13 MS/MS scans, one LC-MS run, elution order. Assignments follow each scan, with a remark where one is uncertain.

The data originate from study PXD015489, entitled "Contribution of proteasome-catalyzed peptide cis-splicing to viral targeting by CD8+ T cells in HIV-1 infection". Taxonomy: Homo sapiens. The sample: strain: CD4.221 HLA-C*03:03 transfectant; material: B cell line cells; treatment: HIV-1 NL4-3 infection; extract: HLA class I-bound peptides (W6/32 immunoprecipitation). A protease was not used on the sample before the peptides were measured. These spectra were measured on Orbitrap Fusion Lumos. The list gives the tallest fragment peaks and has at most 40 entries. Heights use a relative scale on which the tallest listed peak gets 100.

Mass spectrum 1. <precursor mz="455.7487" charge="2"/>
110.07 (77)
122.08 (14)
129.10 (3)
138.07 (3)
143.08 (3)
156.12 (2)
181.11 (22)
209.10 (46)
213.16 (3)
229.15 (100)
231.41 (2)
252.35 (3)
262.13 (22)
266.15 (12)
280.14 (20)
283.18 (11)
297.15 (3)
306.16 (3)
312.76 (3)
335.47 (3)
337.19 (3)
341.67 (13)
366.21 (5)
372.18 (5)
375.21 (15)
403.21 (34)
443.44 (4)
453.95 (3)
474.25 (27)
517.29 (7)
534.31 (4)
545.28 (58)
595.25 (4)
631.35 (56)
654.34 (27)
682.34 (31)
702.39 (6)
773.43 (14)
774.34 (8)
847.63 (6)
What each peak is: Imm-H (110.07), int(AA) (143.08), a2 (181.11), b2 (209.10), y2 (229.15), b3-18 (262.13), int(APP) (266.15), b3 (280.14), int(PAH) (306.16), int(AAPP) (337.19), b7^2 (341.67), y3 (366.21), int(PPAH) (403.21), b5 (474.25), a6 (517.29), y5 (534.31), b6 (545.28), y6 (631.35), a7 (654.34), b7 (682.34), y7 (702.39), y8 (773.43)
Suggested sequence: HAAPPAHPL
P(correct): 0.99
Theoretical neutral mass: 909.4821 Da
Bonds covered: 7 of 8
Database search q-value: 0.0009
Precursor neutral mass: 909.483 Da

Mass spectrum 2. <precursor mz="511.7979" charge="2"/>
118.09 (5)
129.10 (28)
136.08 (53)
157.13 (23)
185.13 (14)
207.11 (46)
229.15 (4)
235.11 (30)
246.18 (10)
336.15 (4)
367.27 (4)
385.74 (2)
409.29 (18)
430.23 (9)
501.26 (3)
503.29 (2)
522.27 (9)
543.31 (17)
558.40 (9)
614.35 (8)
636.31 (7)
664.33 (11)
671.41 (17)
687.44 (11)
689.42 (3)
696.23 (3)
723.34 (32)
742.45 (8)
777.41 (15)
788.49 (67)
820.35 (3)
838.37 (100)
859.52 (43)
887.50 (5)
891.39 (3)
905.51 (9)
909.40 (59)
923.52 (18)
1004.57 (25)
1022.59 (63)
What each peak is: y1 (118.09), Imm-Y (136.08), int(AL-28) (157.13), int(AL) (185.13), a2 (207.11), y2-17 (229.15), b2 (235.11), y2 (246.18), b3 (336.15), y7-18^2 (385.74), int(ATEK) (430.23), y5 (558.40), b6 (664.33), y6 (687.44), b7 (777.41), y7 (788.49), y8 (859.52), b8-18 (887.50), b8 (905.51), prec (1022.59)
Suggested sequence: YATEKALKV
P(correct): 0.99
Theoretical neutral mass: 1021.5808 Da
Bonds covered: 7 of 8
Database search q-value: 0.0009
Precursor neutral mass: 1021.581 Da

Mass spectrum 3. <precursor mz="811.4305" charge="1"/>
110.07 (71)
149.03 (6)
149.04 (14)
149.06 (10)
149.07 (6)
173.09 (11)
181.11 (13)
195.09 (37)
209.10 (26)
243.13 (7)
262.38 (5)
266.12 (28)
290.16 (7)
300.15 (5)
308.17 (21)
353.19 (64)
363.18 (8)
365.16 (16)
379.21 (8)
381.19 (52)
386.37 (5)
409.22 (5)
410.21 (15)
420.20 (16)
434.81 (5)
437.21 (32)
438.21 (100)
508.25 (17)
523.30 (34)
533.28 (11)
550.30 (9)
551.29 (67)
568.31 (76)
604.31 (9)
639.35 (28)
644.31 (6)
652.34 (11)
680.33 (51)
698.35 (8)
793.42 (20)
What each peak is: Imm-H (110.07), b2 (173.09), int(AH-28) (181.11), int(HG) (195.09), int(AH) (209.10), y2-18 (243.13), int(AHG) (266.12), int(GLE) (300.15), int(HGL) (308.17), a4 (353.19), b4-18 (363.18), int(AHGL) (379.21), b4 (381.19), a5 (410.21), b5-18 (420.20), int(HGLE) (437.21), b5 (438.21), a6 (523.30), b6-18 (533.28), y5-18 (550.30), b6 (551.29), y5 (568.31), y6 (639.35), a7 (652.34), b7 (680.33), prec-18 (793.42)
Suggested sequence: TAAHGLEL
P(correct): 0.99
Theoretical neutral mass: 810.4236 Da
Bonds covered: 6 of 7
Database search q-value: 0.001
Precursor neutral mass: 810.423 Da

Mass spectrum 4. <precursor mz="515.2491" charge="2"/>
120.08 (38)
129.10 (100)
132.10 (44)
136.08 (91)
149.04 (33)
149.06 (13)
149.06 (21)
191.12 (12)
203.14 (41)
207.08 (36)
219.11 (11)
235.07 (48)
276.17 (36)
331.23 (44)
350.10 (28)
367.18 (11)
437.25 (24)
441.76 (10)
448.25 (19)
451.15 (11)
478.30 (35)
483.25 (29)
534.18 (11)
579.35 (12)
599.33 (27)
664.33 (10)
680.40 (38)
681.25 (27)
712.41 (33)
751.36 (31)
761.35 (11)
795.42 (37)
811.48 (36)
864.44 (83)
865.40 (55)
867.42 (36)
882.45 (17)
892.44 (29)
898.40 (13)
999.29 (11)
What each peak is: Imm-F (120.08), y1 (132.10), y2 (203.14), a2 (207.08), b2 (235.07), int(FK) (276.17), y3 (331.23), b3 (350.10), int(TFKA) (448.25), b4 (451.15), y4 (478.30), prec-64^2 (483.25), b5-18 (534.18), y5 (579.35), y6 (680.40), b6-18 (681.25), y7 (795.42), y8-18 (864.44), y8 (882.45), b8 (898.40)
Suggested sequence: M[Oxidation]SDTTFKAL
P(correct): 0.99
Theoretical neutral mass: 1028.4848 Da
Bonds covered: 8 of 8
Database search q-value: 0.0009
Precursor neutral mass: 1028.484 Da

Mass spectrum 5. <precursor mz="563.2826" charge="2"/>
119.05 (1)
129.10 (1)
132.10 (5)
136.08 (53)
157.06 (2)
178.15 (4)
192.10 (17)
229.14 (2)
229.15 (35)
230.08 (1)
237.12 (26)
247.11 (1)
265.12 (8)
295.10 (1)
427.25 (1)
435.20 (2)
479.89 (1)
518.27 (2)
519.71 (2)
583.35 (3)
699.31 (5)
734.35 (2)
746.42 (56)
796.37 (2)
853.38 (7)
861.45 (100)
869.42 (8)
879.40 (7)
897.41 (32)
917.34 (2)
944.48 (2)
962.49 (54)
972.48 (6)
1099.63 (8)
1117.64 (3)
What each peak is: y1 (132.10), Imm-Y (136.08), y2 (229.15), a2 (237.12), b2-18 (247.11), b2 (265.12), y4 (427.25), int(DYR) (435.20), int(YRPT) (518.27), y5 (583.35), b5 (699.31), y6 (746.42), y7 (861.45), a7 (869.42), b7-18 (879.40), b7 (897.41), y8-18 (944.48), y8 (962.49)
Suggested sequence: YTDYRPTPL
P(correct): 0.99
Theoretical neutral mass: 1124.5502 Da
Bonds covered: 7 of 8
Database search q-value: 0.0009
Precursor neutral mass: 1124.551 Da

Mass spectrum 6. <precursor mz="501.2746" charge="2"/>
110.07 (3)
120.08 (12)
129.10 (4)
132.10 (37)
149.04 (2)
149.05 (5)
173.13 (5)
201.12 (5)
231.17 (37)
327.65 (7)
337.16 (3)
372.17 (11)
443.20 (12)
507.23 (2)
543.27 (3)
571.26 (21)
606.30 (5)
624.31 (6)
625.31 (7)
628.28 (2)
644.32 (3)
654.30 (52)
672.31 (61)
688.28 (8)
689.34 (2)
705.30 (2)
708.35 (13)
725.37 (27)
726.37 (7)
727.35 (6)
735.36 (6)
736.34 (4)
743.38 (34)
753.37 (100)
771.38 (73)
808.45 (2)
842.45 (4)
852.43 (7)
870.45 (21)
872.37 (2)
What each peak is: Imm-H (110.07), Imm-F (120.08), y1 (132.10), int(TV-28) (173.13), int(TV) (201.12), y2 (231.17), b6-18^2 (327.65), int(HAQ) (337.16), b3 (372.17), b4 (443.20), a5 (543.27), b5 (571.26), a6 (644.32), b6-18 (654.30), b6 (672.31), a7 (743.38), b7-18 (753.37), b7 (771.38), a8 (842.45), b8-18 (852.43), b8 (870.45)
Suggested sequence: FSHAQTVVL
P(correct): 0.99
Theoretical neutral mass: 1000.5342 Da
Bonds covered: 6 of 8
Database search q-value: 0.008
Precursor neutral mass: 1000.535 Da

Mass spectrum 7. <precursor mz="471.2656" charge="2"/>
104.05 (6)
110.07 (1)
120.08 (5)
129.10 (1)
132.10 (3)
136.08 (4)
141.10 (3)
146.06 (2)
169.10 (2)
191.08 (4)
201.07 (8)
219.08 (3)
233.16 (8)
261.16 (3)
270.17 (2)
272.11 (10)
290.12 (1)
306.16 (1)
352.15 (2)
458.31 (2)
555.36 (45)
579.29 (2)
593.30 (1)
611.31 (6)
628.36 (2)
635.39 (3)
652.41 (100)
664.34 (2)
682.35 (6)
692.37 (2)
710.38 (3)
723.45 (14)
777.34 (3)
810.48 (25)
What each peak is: Imm-M (104.05), y1 (132.10), int(AP-28) (141.10), int(AP) (169.10), a2 (191.08), b2-18 (201.07), b2 (219.08), b3-18 (272.11), b3 (290.12), y4 (458.31), y5 (555.36), y6-17 (635.39), y6 (652.41), y7 (723.45), y8 (810.48)
Suggested sequence: MSAPPVRAL
P(correct): 0.99
Theoretical neutral mass: 940.5164 Da
Bonds covered: 6 of 8
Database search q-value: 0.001
Precursor neutral mass: 940.517 Da

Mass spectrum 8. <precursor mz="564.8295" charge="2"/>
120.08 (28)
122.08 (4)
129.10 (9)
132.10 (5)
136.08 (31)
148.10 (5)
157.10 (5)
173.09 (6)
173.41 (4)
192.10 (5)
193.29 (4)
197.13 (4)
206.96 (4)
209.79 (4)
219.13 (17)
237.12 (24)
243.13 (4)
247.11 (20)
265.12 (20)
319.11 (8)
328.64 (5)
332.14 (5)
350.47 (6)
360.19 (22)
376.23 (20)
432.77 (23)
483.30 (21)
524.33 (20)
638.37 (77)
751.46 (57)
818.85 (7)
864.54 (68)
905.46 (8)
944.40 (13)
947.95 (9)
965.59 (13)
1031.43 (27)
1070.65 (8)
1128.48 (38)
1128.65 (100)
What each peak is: y1 (132.10), Imm-Y (136.08), a2 (237.12), b2-18 (247.11), b2 (265.12), b3-18 (360.19), y6^2 (376.23), y7^2 (432.77), y8^2 (483.30), y4 (524.33), y5 (638.37), y6 (751.46), y7 (864.54), y8 (965.59), prec (1128.65)
Suggested sequence: YTLINHRVL
P(correct): 0.99
Theoretical neutral mass: 1127.6451 Da
Bonds covered: 6 of 8
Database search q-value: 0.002
Precursor neutral mass: 1127.644 Da

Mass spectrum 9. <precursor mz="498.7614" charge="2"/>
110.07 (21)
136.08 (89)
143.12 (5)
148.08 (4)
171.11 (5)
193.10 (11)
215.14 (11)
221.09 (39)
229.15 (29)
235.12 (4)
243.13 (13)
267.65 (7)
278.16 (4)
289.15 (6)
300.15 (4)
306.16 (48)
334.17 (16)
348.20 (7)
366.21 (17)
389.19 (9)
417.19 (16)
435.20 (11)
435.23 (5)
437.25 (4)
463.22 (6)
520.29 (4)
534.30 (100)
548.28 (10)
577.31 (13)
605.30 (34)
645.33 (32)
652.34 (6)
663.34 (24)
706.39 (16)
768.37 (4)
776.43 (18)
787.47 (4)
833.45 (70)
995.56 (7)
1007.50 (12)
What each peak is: Imm-H (110.07), Imm-Y (136.08), int(GL-28) (143.12), int(GL) (171.11), a2 (193.10), int(LE-28) (215.14), b2 (221.09), y2 (229.15), int(HP) (235.12), int(LE) (243.13), y5^2 (267.65), int(GLE) (300.15), int(PAH) (306.16), b3 (334.17), y3-18 (348.20), y3 (366.21), int(EPAH) (435.20), a4 (435.23), y4 (437.25), b4 (463.22), y5 (534.30), y6-18 (645.33), y6 (663.34), b7 (768.37), y7 (776.43), y8 (833.45)
Suggested sequence: YGLEPAHPL
P(correct): 0.99
Theoretical neutral mass: 995.5076 Da
Bonds covered: 7 of 8
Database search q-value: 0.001
Precursor neutral mass: 995.508 Da

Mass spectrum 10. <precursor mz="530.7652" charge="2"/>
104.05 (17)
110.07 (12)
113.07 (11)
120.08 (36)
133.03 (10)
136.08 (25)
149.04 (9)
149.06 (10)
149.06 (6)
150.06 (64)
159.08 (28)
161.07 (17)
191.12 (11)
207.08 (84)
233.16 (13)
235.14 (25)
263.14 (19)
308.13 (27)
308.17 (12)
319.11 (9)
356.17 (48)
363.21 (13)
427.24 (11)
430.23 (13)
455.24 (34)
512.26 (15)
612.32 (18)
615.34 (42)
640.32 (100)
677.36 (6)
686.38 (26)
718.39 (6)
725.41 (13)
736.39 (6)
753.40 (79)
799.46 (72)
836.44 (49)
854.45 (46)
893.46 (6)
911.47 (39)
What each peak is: Imm-M (104.05), Imm-H (110.07), Imm-F (120.08), y1 (150.06), int(TG) (159.08), a2 (191.12), y2 (207.08), y3 (308.13), b3 (356.17), a4 (427.24), b4 (455.24), b5 (512.26), a6 (612.32), b6 (640.32), a7 (725.41), b7 (753.40), b8-18 (836.44), b8 (854.45), b9-18 (893.46), b9 (911.47)
Suggested sequence: FAHVGQLTGM
P(correct): 0.99
Theoretical neutral mass: 1059.5172 Da
Bonds covered: 7 of 9
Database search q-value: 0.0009
Precursor neutral mass: 1059.516 Da

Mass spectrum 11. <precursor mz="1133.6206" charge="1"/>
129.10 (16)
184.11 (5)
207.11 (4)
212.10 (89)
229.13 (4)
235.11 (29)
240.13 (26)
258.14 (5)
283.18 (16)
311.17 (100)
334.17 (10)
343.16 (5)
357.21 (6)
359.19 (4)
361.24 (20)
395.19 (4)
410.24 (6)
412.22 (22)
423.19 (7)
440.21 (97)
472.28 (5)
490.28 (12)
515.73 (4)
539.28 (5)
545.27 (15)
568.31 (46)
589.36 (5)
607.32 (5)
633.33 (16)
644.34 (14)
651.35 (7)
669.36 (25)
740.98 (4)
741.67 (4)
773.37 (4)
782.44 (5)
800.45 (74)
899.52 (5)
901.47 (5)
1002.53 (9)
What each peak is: a2 (207.11), b2 (235.11), int(VPN) (311.17), b3 (334.17), int(NVE) (343.16), int(VEK) (357.21), int(EKT) (359.19), y3 (361.24), int(VPNV) (410.24), int(PNVE) (440.21), y4-18 (472.28), y4 (490.28), b5 (545.27), int(PNVEK) (568.31), y5 (589.36), b6 (644.34), int(PNVEKT) (669.36), b7 (773.37), y7-18 (782.44), y7 (800.45), y8 (899.52), b8 (901.47), b9 (1002.53)
Suggested sequence: YAVPNVEKTL
P(correct): 0.99
Theoretical neutral mass: 1132.6128 Da
Bonds covered: 7 of 9
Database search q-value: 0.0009
Precursor neutral mass: 1132.613 Da

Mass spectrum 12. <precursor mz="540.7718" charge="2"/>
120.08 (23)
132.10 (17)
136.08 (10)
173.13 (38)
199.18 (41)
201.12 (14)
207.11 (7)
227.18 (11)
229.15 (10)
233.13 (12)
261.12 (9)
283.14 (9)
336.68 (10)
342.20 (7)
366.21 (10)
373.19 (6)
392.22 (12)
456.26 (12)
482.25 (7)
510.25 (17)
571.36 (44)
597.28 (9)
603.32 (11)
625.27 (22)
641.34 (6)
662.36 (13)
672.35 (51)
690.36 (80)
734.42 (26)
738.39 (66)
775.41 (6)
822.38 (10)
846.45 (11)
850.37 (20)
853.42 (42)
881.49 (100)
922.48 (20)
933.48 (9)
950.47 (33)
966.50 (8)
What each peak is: Imm-F (120.08), y1 (132.10), Imm-Y (136.08), a2 (207.11), y6^2 (366.21), y7 (846.45), b7 (850.37), y8 (933.48)
Suggested sequence: FSDHSYLVL
P(correct): 0.90
Theoretical neutral mass: 1079.5288 Da
Bonds covered: 5 of 8
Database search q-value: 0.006
Precursor neutral mass: 1079.529 Da

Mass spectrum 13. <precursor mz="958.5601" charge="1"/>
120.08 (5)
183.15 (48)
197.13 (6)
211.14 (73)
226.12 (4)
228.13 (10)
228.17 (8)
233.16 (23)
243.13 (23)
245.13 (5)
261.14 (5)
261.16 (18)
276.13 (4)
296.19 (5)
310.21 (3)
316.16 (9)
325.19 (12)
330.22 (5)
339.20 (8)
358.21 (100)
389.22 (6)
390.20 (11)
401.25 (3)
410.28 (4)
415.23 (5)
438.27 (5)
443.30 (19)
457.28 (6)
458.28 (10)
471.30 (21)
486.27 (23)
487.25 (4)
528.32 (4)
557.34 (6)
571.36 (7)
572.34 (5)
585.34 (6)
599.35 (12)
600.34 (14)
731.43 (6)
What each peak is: Imm-F (120.08), b3 (228.13), y2-18 (243.13), y2 (261.14), b4 (325.19), a5 (410.28), b5 (438.27), a6 (557.34), b6 (585.34), y6 (731.43)
Suggested sequence: GAVPIFIEL
P(correct): 0.70
Next best: AGVPLFLLE, probability 0.20
The evidence is split between these peptides.
Precursor neutral mass: 957.553 Da